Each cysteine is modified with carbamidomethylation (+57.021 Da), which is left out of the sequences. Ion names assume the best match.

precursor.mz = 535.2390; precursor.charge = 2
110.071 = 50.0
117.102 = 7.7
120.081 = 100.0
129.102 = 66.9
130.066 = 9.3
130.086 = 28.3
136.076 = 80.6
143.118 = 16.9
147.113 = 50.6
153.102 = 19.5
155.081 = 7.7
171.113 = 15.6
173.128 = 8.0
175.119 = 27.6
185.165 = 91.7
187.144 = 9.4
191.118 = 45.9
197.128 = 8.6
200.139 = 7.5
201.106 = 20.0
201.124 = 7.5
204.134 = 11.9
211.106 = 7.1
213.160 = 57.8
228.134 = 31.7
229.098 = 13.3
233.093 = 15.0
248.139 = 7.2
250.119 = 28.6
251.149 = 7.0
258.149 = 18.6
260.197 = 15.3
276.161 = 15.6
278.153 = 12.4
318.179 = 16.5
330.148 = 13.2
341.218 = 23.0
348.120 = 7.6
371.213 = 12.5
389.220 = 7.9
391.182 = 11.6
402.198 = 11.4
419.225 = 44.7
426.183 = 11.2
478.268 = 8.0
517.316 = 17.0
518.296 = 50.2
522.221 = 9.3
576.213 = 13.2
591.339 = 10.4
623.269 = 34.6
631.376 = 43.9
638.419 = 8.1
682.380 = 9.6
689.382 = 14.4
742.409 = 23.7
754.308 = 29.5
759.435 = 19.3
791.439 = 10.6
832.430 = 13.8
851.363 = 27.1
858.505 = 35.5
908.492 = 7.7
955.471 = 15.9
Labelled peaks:
mz,ion
120.081,imm F
129.102,y1-H2O
147.113,y1
191.118,a2
623.269,y5
754.308,y6
130.086,y1-NH3
851.363,y7
330.148,PMT internal
576.213,PMTMD internal
391.182,y3
426.183,y7 2+
522.221,y4
348.120,TMD internal
First choice: AFPMTMDEK
Confidence: very strong
Bond coverage: 6 of 8; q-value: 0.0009; Precursor neutral mass: 1068.463 Da; Order not fixed by the main ion series: A1-F2, D7-E8

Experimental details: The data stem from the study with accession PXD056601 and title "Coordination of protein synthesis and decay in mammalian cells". The sample derives from Mus musculus. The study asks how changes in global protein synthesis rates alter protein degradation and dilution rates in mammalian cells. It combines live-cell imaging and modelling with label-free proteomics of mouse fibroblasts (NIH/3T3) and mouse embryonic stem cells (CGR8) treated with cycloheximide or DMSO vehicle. Cleavage enzyme: trypsin. The fragmentation method was HCD, and the measurements were made on Orbitrap Exploris 480.